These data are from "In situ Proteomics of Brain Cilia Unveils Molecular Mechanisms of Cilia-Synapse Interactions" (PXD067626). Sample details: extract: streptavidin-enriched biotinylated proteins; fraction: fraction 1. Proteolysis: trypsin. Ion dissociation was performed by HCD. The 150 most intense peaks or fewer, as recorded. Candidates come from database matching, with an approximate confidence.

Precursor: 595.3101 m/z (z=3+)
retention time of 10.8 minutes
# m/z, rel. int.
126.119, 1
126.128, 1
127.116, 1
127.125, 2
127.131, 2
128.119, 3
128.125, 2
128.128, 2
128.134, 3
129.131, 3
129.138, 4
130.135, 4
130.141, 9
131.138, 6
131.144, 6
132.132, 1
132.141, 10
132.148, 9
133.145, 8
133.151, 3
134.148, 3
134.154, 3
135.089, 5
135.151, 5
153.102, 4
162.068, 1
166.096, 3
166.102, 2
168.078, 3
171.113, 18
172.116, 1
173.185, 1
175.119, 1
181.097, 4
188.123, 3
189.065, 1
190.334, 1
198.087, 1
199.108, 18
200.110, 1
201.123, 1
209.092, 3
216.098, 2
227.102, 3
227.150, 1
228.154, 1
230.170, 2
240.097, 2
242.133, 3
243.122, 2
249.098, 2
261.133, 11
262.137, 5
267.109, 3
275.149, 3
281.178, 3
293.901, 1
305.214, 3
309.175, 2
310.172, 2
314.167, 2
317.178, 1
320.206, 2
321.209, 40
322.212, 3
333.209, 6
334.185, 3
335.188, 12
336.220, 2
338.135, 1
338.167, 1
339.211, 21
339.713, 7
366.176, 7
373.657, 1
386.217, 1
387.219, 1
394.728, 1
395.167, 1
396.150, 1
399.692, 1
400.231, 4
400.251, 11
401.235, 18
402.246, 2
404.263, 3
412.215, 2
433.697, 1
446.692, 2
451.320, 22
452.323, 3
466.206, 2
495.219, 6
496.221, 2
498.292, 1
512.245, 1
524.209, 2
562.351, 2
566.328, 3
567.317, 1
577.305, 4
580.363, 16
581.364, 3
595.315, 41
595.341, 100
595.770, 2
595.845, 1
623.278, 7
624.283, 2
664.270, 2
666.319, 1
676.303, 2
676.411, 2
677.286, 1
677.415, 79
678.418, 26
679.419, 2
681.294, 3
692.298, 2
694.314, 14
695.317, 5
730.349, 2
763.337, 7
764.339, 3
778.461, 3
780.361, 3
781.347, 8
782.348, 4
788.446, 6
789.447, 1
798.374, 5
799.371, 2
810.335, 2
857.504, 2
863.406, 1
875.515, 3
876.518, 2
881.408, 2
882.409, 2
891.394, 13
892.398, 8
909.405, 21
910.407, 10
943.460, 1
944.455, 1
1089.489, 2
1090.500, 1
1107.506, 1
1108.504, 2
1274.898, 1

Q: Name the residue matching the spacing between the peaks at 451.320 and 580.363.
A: They sit 129.043 apart, and that matches glutamate (E) (residue mass 129.043).

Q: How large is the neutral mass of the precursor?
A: Neutral mass = 3 × (m/z − 1.00728) = 1782.908 Da.

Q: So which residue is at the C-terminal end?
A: The residue is lysine (K).

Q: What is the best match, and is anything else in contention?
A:
- VEHEQASQPTPEK[TMTpro] (firm)

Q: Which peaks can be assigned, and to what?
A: 451.320 y1, 580.363 y2, 677.415 y3, 339.211 y3 2+, 778.461 y4, 875.515 y5, 366.176 b3, 495.219 b4, 623.278 b5, 694.314 b6, 781.347 b7, 909.405 b8, 1107.506 b10, 562.351 y2-H2O, 857.504 y5-H2O, 676.303 b6-H2O, 677.286 b6-NH3, 763.337 b7-H2O, 891.394 b8-H2O, 446.692 b8-NH3 2+, 1089.489 b10-H2O, 201.123 a2, 666.319 a6, 881.408 a8, 171.113 int(PT-CO), 181.097 int(PT-H2O), 198.087 int(SQ-H2O), 199.108 int(PT), 209.092 int(PE-H2O), 216.098 int(SQ), 227.102 int(PE), 249.098 int(EH-H2O), 267.109 int(EH), 395.167 int(HEQ), 396.150 int(EHE), 466.206 int(HEQA), 524.209 int(EHEQ), 305.214 intact tag, 126.119 reporter ion, 126.128 reporter ion, 127.125 reporter ion, 127.131 reporter ion, 128.125 reporter ion, 128.128 reporter ion, 128.134 reporter ion, 129.131 reporter ion, 129.138 reporter ion, 130.135 reporter ion, 130.141 reporter ion, 131.138 reporter ion, 131.144 reporter ion, 132.141 reporter ion, 132.148 reporter ion, 133.145 reporter ion, 133.151 reporter ion, 134.148 reporter ion, 134.154 reporter ion, 135.151 reporter ion, 172.116 int(PT-CO) iso1, 200.110 int(PT) iso1, 339.713 y3 2+ iso1, 452.323 y1 iso1, 496.221 b4 iso1, 581.364 y2 iso1, 624.283 b5 iso1, 678.418 y3 iso1, 679.419 y3 iso2, 695.317 b6 iso1, 764.339 b7-H2O iso1, 782.348 b7 iso1, 876.518 y5 iso1, 882.409 a8 iso1, 892.398 b8-H2O iso1, 910.407 b8 iso1, 1090.500 b10-H2O iso1, 1108.504 b10 iso1

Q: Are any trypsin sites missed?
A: No missed cleavages.

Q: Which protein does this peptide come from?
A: Dystrobrevin alpha (Dtna, Q9D2N4), residues 492 to 504.

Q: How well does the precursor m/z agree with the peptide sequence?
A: Calc. m/z 595.3097, error +0.7 ppm.

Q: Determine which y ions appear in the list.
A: y1, y2, y3, y4 and y5.